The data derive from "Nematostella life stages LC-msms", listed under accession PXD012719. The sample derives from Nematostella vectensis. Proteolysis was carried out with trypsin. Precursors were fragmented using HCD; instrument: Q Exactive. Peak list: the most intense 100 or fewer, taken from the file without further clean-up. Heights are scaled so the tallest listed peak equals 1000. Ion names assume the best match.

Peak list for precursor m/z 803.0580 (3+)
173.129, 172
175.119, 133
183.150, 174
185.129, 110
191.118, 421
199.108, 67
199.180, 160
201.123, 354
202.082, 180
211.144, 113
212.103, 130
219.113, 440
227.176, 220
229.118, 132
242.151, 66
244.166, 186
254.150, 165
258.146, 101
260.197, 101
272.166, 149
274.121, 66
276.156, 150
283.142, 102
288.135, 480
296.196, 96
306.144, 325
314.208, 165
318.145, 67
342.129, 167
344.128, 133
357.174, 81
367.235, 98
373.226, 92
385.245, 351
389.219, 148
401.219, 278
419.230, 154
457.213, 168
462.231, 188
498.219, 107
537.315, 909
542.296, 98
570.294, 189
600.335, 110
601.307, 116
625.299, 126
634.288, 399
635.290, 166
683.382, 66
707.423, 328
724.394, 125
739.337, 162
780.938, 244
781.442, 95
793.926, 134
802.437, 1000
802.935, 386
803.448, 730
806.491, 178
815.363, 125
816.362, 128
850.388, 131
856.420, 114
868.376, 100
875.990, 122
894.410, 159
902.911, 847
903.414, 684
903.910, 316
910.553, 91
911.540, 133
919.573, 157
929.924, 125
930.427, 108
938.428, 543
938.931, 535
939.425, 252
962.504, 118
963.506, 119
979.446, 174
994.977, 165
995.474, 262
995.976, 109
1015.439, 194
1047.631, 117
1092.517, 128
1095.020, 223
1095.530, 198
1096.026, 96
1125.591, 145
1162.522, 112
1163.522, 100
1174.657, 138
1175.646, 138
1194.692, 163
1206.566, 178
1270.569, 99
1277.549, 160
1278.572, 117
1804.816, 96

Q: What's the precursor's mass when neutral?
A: Computed: 2406.152 Da. Method: (m/z − 1.00728) × 3.

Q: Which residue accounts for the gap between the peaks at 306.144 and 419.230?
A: Measured gap 113.086 versus residue mass 113.084: a match to leucine or isoleucine (L/I).

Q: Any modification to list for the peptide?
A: No modification to report.

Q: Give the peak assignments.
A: a2 191.118, b2 219.113, y2-H2O 258.146, y2 276.156, b3-H2O 288.135, internal-SLI-H2O 296.196, b3 306.144, internal-SLI 314.208, internal-APTS 357.174, internal-ASLI 385.245, b4-H2O 401.219, b4 419.230, y3 462.231, y4 625.299, y5 739.337, y6-H2O 850.388, y6 868.376, y14-NH3++ 894.410, y14++ 902.911, y14++ iso1 903.414, y14++ iso2 903.910, y15-NH3++ 929.924, y15-NH3++ iso1 930.427, y15++ 938.428, y15++ iso1 938.931, y15++ iso2 939.425, y16++ 994.977, y16++ iso1 995.474, y16++ iso2 995.976, y7 1015.439, y18++ 1095.020, y18++ iso1 1095.530, y18++ iso2 1096.026, y8 1162.522, y8 iso1 1163.522, y9 1277.549, y14 1804.816

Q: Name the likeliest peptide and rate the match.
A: FASLIAPTSNKDFFENYWEK
Confidence: 0.99